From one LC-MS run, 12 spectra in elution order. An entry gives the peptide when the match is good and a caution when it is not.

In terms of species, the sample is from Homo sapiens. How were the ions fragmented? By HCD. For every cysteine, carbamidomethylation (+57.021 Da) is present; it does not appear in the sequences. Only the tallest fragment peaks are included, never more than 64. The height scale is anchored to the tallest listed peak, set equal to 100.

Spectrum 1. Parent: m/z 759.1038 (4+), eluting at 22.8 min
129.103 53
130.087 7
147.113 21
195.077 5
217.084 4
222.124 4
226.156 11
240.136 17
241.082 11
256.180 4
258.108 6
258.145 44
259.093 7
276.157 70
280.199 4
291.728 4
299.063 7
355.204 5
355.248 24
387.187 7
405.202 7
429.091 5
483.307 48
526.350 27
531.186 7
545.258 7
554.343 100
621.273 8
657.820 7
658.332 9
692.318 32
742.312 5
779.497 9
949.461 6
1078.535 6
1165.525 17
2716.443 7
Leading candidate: RVVQAPKEEEEDEQEASEEKASEEEK selected as M+1, probability 90%
Matched peaks:
| m/z | ion |
|---|---|
| 147.113 | y1 |
| 276.157 | y2 |
| 405.202 | y3 |
| 621.273 | y5 |
| 692.318 | y6 |
| 949.461 | y8 |
| 1165.525 | y10 |
| 256.180 | b2 |
| 355.248 | b3 |
| 483.307 | b4 |
| 554.343 | b5 |
| 779.497 | b7 |
| 129.103 | y1-18 |
| 130.087 | y1-17 |
| 258.145 | y2-18 |
| 387.187 | y3-18 |
| 526.350 | a5 |
| 217.084 | internal SE |
| 226.156 | internal PK |
| 241.082 | internal EE-18 |
| 258.108 | internal EQ |
| 259.093 | internal EE |

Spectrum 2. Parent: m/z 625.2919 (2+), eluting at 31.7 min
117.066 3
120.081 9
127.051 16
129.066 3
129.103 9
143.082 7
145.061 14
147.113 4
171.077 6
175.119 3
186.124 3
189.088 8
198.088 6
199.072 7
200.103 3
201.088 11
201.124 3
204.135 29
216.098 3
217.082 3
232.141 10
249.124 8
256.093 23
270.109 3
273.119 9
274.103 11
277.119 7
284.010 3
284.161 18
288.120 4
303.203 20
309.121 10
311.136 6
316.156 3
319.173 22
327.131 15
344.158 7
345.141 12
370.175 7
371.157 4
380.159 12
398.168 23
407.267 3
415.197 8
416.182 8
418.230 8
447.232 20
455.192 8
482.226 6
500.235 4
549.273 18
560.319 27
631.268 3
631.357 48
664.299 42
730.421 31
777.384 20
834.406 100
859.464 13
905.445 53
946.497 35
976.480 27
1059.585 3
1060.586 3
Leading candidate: GSQ(+0.98)AAGLDMDVGK, probability 99%
Matched peaks:
| m/z | ion |
|---|---|
| 147.113 | y1 |
| 204.135 | y2 |
| 303.203 | y3 |
| 418.230 | y4 |
| 549.273 | y5 |
| 664.299 | y6 |
| 777.384 | y7 |
| 834.406 | y8 |
| 905.445 | y9 |
| 976.480 | y10 |
| 145.061 | b2 |
| 274.103 | b3 |
| 345.141 | b4 |
| 416.182 | b5 |
| 129.103 | y1-18 |
| 186.124 | y2-18 |
| 127.051 | b2-18 |
| 256.093 | b3-18 |
| 327.131 | b4-18 |
| 398.168 | b5-18 |
| 455.192 | b6-18 |
| 117.066 | a2 |
| 129.066 | internal AG |
| 143.082 | internal AA |
| 189.088 | internal SQ(+0.98)-28 |
| 199.072 | internal SQ(+0.98)-18 |
| 200.103 | internal AAG |
| 201.088 | internal Q(+0.98)A |
| 217.082 | internal SQ(+0.98) |
| 270.109 | internal SQ(+0.98)A-18 |
| 288.120 | internal SQ(+0.98)A |

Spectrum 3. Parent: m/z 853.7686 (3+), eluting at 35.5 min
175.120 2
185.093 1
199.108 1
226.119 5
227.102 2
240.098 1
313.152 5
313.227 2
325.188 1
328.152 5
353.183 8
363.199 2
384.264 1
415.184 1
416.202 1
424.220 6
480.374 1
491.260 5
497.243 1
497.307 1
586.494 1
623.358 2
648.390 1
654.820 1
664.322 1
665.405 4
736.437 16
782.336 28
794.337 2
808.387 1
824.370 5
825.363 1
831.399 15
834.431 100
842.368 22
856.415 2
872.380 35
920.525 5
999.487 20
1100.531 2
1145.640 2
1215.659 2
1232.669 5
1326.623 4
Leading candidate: WLVPGLAPSPQSPETPAPQN(+0.98)QTSR, probability 60% or WLVPGLAPSPQSPETPAPQ(+0.98)NQTSR, probability 30%
The peaks do not settle the modification site.
Matched peaks (first sequence):
| m/z | ion |
|---|---|
| 175.120 | y1 |
| 363.199 | y3 |
| 491.260 | y4 |
| 831.399 | y7 |
| 416.202 | y7^2 |
| 999.487 | y9 |
| 1100.531 | y10 |
| 1326.623 | y12 |
| 654.820 | y12-18^2 |
| 648.390 | b6-18 |
| 1215.659 | b12-18 |

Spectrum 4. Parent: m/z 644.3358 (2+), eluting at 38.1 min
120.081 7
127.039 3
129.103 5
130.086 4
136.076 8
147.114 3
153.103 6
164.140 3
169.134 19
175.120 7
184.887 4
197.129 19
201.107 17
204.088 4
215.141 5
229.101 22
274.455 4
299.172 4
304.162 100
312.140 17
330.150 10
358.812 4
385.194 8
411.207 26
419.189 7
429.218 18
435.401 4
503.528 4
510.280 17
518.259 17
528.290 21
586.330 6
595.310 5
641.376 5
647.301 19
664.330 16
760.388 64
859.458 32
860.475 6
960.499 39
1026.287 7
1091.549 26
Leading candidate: (+43.01)-QRTVIEVDER, probability 99%
Matched peaks:
| m/z | ion |
|---|---|
| 175.120 | y1 |
| 304.162 | y2 |
| 419.189 | y3 |
| 518.259 | y4 |
| 647.301 | y5 |
| 760.388 | y6 |
| 859.458 | y7 |
| 960.499 | y8 |
| 429.218 | b3 |
| 528.290 | b4 |
| 641.376 | b5 |
| 411.207 | b3-18 |
| 510.280 | b4-18 |

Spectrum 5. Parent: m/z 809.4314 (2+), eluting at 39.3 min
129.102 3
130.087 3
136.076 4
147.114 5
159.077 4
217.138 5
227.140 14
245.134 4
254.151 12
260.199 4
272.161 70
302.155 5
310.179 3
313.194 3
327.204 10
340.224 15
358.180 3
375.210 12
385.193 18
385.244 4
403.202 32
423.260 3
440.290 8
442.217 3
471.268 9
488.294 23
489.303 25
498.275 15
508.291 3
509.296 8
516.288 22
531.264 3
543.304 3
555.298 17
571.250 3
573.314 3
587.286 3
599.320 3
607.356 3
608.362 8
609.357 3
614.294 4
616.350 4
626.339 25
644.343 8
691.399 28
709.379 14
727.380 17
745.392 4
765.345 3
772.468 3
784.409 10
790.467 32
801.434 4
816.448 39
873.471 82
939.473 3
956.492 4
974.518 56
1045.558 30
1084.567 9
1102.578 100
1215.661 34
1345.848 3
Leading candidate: TGLMLGATGPTETQIK, probability 99%
Matched peaks:
| m/z | ion |
|---|---|
| 147.114 | y1 |
| 260.199 | y2 |
| 489.303 | y4 |
| 816.448 | y7 |
| 873.471 | y8 |
| 974.518 | y9 |
| 1045.558 | y10 |
| 1102.578 | y11 |
| 1215.661 | y12 |
| 159.077 | b2 |
| 272.161 | b3 |
| 403.202 | b4 |
| 516.288 | b5 |
| 573.314 | b6 |
| 644.343 | b7 |
| 745.392 | b8 |
| 129.102 | y1-18 |
| 130.087 | y1-17 |
| 1084.567 | y11-18 |
| 254.151 | b3-18 |
| 385.193 | b4-18 |
| 498.275 | b5-18 |
| 555.298 | b6-18 |
| 626.339 | b7-18 |
| 727.380 | b8-18 |
| 784.409 | b9-18 |
| 375.210 | a4 |
| 488.294 | a5 |
| 616.350 | a7 |
| 217.138 | internal LM-28 |
| 245.134 | internal LM |
| 302.155 | internal GLM |

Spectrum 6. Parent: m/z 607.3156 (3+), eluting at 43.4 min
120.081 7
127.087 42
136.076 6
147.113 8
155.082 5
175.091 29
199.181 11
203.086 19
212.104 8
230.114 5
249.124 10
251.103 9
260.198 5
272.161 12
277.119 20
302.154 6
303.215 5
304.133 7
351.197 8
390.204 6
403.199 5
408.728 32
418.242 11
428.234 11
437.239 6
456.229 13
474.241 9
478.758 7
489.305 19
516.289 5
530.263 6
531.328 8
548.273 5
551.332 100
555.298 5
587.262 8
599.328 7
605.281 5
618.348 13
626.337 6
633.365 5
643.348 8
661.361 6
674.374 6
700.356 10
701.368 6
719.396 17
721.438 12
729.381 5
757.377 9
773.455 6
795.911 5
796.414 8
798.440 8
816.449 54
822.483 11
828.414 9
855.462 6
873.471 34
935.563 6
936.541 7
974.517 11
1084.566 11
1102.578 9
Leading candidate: AMTGLMLGATGPTETQIK, probability 99%
Matched peaks:
| m/z | ion |
|---|---|
| 147.113 | y1 |
| 260.198 | y2 |
| 489.305 | y4 |
| 618.348 | y5 |
| 719.396 | y6 |
| 816.449 | y7 |
| 408.728 | y7^2 |
| 873.471 | y8 |
| 437.239 | y8^2 |
| 974.517 | y9 |
| 1102.578 | y11 |
| 203.086 | b2 |
| 304.133 | b3 |
| 474.241 | b5 |
| 605.281 | b6 |
| 351.197 | y6-18^2 |
| 798.440 | y7-18 |
| 855.462 | y8-18 |
| 428.234 | y8-18^2 |
| 478.758 | y9-18^2 |
| 1084.566 | y11-18 |
| 599.328 | y12-18^2 |
| 456.229 | b5-18 |
| 700.356 | b7-18 |
| 757.377 | b8-18 |
| 828.414 | b9-18 |
| 175.091 | a2 |
| 127.087 | internal GP-28 |
| 155.082 | internal GP |
| 212.104 | internal TQ-18 |
| 230.114 | internal TQ |
| 272.161 | internal TGL |
| 302.154 | internal GLM |
| 403.199 | internal MTGL |

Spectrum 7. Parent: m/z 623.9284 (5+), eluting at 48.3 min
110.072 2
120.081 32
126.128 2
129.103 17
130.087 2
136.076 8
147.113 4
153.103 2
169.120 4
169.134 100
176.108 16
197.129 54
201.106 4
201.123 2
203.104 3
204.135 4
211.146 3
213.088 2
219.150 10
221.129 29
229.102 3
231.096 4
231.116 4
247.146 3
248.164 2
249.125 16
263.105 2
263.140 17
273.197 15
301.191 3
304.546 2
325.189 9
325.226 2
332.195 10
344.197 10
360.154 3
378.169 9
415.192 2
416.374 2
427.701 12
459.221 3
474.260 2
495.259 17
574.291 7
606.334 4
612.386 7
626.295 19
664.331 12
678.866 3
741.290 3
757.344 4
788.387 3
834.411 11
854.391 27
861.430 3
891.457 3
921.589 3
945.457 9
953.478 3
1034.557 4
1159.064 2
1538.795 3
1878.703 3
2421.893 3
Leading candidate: PVFTEVDTFHLDKYKTIKVPMMYGAGK, probability 90%
Matched peaks:
| m/z | ion |
|---|---|
| 147.113 | y1 |
| 204.135 | y2 |
| 332.195 | y4 |
| 495.259 | y5 |
| 626.295 | y6 |
| 757.344 | y7 |
| 854.391 | y8 |
| 427.701 | y8^2 |
| 197.129 | b2 |
| 344.197 | b3 |
| 574.291 | b5 |
| 788.387 | b7 |
| 129.103 | y1-18 |
| 130.087 | y1-17 |
| 169.134 | a2 |
| 201.106 | internal PM-28 |
| 203.104 | internal TE-28 |
| 213.088 | internal TE-18 |
| 219.150 | internal VF-28 |
| 221.129 | internal FT-28 |
| 229.102 | internal PM |
| 231.096 | internal TE |
| 231.116 | internal FT-18 |
| 247.146 | internal VF |
| 249.125 | internal FT |
| 325.226 | internal KVP |
| 378.169 | internal FTE |
| 110.072 | H immonium |
| 120.081 | F immonium |
| 136.076 | Y immonium |

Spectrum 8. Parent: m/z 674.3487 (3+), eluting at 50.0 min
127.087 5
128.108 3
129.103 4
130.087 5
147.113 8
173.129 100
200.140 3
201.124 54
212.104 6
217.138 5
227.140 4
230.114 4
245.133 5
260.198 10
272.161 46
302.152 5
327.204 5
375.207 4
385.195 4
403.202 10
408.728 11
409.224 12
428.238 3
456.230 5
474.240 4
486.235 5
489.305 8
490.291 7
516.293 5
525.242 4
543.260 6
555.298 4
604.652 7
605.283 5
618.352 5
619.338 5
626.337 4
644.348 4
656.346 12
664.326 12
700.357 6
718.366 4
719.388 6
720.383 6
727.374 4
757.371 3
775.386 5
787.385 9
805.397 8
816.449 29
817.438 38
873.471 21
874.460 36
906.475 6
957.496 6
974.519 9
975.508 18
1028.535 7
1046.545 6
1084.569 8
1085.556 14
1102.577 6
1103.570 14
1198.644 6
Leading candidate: SLAMTGLMLGATGPTETQ(+0.98)IK, probability 99%
Matched peaks:
| m/z | ion |
|---|---|
| 147.113 | y1 |
| 260.198 | y2 |
| 490.291 | y4 |
| 619.338 | y5 |
| 720.383 | y6 |
| 817.438 | y7 |
| 409.224 | y7^2 |
| 874.460 | y8 |
| 1103.570 | y11 |
| 201.124 | b2 |
| 272.161 | b3 |
| 403.202 | b4 |
| 805.397 | b8 |
| 975.508 | b10 |
| 1046.545 | b11 |
| 129.103 | y1-18 |
| 130.087 | y1-17 |
| 1085.556 | y11-18 |
| 1198.644 | y12-18 |
| 385.195 | b4-18 |
| 486.235 | b5-18 |
| 543.260 | b6-18 |
| 656.346 | b7-18 |
| 787.385 | b8-18 |
| 957.496 | b10-18 |
| 1028.535 | b11-18 |
| 173.129 | a2 |
| 375.207 | a4 |
| 212.104 | internal GAT-18 |
| 217.138 | internal LM-28 |
| 230.114 | internal GAT |
| 245.133 | internal LM |

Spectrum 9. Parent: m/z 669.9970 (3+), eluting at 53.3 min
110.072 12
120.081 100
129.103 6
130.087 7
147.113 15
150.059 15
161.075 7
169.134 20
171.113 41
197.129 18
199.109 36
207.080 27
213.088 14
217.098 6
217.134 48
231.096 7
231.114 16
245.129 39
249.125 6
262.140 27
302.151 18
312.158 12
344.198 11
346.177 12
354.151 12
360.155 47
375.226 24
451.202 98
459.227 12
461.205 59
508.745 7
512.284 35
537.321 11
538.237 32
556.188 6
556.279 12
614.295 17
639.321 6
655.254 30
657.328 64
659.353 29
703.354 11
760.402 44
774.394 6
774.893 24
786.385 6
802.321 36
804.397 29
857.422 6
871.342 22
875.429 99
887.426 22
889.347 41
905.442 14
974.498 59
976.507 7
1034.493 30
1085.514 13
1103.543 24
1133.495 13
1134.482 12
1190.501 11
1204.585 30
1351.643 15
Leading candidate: TPFDPVFTEVDTFHLDK, probability 95%
Matched peaks:
| m/z | ion |
|---|---|
| 147.113 | y1 |
| 262.140 | y2 |
| 375.226 | y3 |
| 512.284 | y4 |
| 659.353 | y5 |
| 760.402 | y6 |
| 875.429 | y7 |
| 974.498 | y8 |
| 1103.543 | y9 |
| 1204.585 | y10 |
| 774.394 | y13^2 |
| 199.109 | b2 |
| 346.177 | b3 |
| 461.205 | b4 |
| 657.328 | b6 |
| 804.397 | b7 |
| 905.442 | b8 |
| 1034.493 | b9 |
| 129.103 | y1-18 |
| 130.087 | y1-17 |
| 857.422 | y7-18 |
| 639.321 | b6-18 |
| 786.385 | b7-18 |
| 887.426 | b8-18 |
| 171.113 | a2 |
| 169.134 | internal PV-28 |
| 197.129 | internal PV |
| 213.088 | internal DP |
| 217.134 | internal PF-28 |
| 231.114 | internal FT-18 |
| 245.129 | internal PF |
| 249.125 | internal FT |
| 312.158 | internal DPV |
| 344.198 | internal PVF |
| 360.155 | internal PFD |
| 459.227 | internal FDPV |
| 556.279 | internal PFDPV |
| 110.072 | H immonium |
| 120.081 | F immonium |

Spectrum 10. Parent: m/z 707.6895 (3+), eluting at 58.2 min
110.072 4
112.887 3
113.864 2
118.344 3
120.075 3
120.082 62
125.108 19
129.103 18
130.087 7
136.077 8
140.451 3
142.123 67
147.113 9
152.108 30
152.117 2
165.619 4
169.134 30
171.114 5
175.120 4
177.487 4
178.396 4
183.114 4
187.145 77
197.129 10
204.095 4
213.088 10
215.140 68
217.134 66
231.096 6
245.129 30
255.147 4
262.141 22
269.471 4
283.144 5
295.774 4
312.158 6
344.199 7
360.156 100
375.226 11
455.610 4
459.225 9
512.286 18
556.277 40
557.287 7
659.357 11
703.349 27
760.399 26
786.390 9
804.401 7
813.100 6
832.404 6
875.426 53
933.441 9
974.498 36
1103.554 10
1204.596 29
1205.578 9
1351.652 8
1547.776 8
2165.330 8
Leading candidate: LTPFDPVFTEVDTFHLDK, probability 99%
Matched peaks:
| m/z | ion |
|---|---|
| 147.113 | y1 |
| 262.141 | y2 |
| 375.226 | y3 |
| 512.286 | y4 |
| 659.357 | y5 |
| 760.399 | y6 |
| 875.426 | y7 |
| 974.498 | y8 |
| 1103.554 | y9 |
| 1204.596 | y10 |
| 1351.652 | y11 |
| 1547.776 | y13 |
| 215.140 | b2 |
| 129.103 | y1-18 |
| 130.087 | y1-17 |
| 197.129 | b2-18 |
| 556.277 | b5-18 |
| 187.145 | a2 |
| 213.088 | internal DP |
| 217.134 | internal PF-28 |
| 231.096 | internal TE |
| 245.129 | internal PF |
| 312.158 | internal DPV |
| 344.199 | internal PVF |
| 360.156 | internal PFD |
| 459.225 | internal FDPV |
| 703.349 | internal PFDPVF |
| 110.072 | H immonium |
| 120.082 | F immonium |

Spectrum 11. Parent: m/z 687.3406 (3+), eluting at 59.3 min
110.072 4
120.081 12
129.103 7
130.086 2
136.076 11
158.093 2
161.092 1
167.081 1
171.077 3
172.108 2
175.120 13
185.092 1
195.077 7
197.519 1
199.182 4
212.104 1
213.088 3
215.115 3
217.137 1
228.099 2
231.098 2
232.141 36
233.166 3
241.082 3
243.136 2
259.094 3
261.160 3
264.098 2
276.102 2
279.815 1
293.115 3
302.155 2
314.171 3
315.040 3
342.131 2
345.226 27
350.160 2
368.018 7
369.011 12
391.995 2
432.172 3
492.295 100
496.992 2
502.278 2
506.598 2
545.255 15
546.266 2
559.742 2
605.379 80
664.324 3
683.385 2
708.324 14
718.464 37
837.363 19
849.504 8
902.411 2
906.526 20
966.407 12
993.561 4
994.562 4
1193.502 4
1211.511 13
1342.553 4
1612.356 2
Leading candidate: HFM(+15.99)IYEETSGMLLFLGR, probability 99%
Matched peaks:
| m/z | ion |
|---|---|
| 175.120 | y1 |
| 232.141 | y2 |
| 345.226 | y3 |
| 492.295 | y4 |
| 605.379 | y5 |
| 718.464 | y6 |
| 849.504 | y7 |
| 906.526 | y8 |
| 993.561 | y9 |
| 432.172 | b3 |
| 545.255 | b4 |
| 708.324 | b5 |
| 837.363 | b6 |
| 966.407 | b7 |
| 1211.511 | b10 |
| 1342.553 | b11 |
| 158.093 | y1-17 |
| 215.115 | y2-17 |
| 902.411 | b7-64 |
| 1193.502 | b10-18 |
| 213.088 | internal ET-18 |
| 231.098 | internal ET |
| 233.166 | internal LF-28 |
| 241.082 | internal EE-18 |
| 259.094 | internal EE |
| 261.160 | internal LF |
| 276.102 | internal SGM |
| 293.115 | internal YE |
| 302.155 | internal GML |
| 110.072 | H immonium |
| 120.081 | F immonium |
| 136.076 | Y immonium |
| 994.562 | y9 13C |

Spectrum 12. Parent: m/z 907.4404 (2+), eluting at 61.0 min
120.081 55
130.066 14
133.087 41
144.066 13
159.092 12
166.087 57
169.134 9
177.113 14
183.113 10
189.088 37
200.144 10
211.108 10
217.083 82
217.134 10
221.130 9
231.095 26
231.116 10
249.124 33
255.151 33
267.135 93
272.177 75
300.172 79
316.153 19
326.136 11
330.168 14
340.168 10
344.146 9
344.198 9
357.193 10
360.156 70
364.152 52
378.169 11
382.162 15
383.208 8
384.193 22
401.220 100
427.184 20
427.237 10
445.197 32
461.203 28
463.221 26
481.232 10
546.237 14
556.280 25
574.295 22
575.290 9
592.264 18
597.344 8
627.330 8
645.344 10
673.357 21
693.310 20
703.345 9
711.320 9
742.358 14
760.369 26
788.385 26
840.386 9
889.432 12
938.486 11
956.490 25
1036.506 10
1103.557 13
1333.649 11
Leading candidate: WLTPFDPVFTEVDTF, probability 99%
Matched peaks:
| m/z | ion |
|---|---|
| 166.087 | y1 |
| 267.135 | y2 |
| 382.162 | y3 |
| 481.232 | y4 |
| 711.320 | y6 |
| 300.172 | b2 |
| 401.220 | b3 |
| 645.344 | b5 |
| 760.369 | b6 |
| 956.490 | b8 |
| 1103.557 | b9 |
| 1333.649 | b11 |
| 249.124 | y2-18 |
| 364.152 | y3-18 |
| 463.221 | y4-18 |
| 592.264 | y5-18 |
| 693.310 | y6-18 |
| 840.386 | y7-18 |
| 1036.506 | y9-18 |
| 383.208 | b3-18 |
| 627.330 | b5-18 |
| 742.358 | b6-18 |
| 938.486 | b8-18 |
| 272.177 | a2 |
| 189.088 | internal DT-28 |
| 217.083 | internal DT |
| 316.153 | internal VDT |
| 326.136 | internal EVD-18 |
| 330.168 | internal TEV |
| 344.146 | internal EVD |
| 344.198 | internal PVF |
| 360.156 | internal PFD |
| 378.169 | internal FTE |
| 445.197 | internal TEVD |
| 461.203 | internal TPFD |
| 556.280 | internal PFDPV |
| 673.357 | internal PVFTEV |
| 703.345 | internal PFDPVF |
| 120.081 | F immonium |
| 159.092 | W immonium |